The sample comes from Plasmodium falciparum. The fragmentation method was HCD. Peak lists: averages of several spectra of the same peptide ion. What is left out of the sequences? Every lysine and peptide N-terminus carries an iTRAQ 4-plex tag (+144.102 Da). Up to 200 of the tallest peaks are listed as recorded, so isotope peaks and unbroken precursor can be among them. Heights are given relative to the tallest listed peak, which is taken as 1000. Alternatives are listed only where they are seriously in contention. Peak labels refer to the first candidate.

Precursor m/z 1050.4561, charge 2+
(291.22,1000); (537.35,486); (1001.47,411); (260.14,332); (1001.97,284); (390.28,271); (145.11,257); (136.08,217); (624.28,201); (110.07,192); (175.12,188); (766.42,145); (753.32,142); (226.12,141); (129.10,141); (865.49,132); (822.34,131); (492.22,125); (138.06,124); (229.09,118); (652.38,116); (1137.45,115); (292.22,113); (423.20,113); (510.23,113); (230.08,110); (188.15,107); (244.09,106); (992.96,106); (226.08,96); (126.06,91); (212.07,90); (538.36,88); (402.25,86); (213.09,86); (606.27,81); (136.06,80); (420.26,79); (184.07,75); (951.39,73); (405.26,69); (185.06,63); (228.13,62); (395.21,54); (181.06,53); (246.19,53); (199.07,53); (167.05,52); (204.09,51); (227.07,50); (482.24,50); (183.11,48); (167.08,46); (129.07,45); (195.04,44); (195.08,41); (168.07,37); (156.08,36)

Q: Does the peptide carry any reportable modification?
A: Yes, it bears phosphorylation on S6.

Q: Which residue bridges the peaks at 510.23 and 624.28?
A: Gap 114.05: asparagine (N), residue mass 114.04.

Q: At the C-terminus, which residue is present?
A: K (lysine).

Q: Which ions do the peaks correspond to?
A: y1+ = 291.22, y2+ = 390.28, y3+ = 537.35, y4+ = 652.38, y5+ = 766.42, y6+ = 865.49, b1+ = 260.14, b2+ = 423.20, b3+ = 510.23, b4+ = 624.28, b5+ = 753.32, b3-H2O+ = 492.22, b4-H2O+ = 606.27, b6-H3PO4+ = 822.34, b7-H3PO4+ = 951.39, b9-H3PO4+ = 1137.45, a2+ = 395.21, a3+ = 482.24, precursor-H3PO4++ = 1001.47, int. NE-H2O = 226.08, int. ND = 230.08, int. NE = 244.09, Imm-Y = 136.08, tag ion = 145.11, y1+ iso1 = 292.22, y3+ iso1 = 538.36, precursor-H3PO4++ iso1 = 1001.97

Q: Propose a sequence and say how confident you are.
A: DYSNES[+79.9663]EGEVNDFVK (99%)

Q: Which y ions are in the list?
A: y1, y2, y3, y4, y5 and y6.

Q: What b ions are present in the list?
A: b1, b2, b3, b4 and b5.

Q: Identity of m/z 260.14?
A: Peak m/z 260.14 -> b1+: the first residue (D), charge 1+.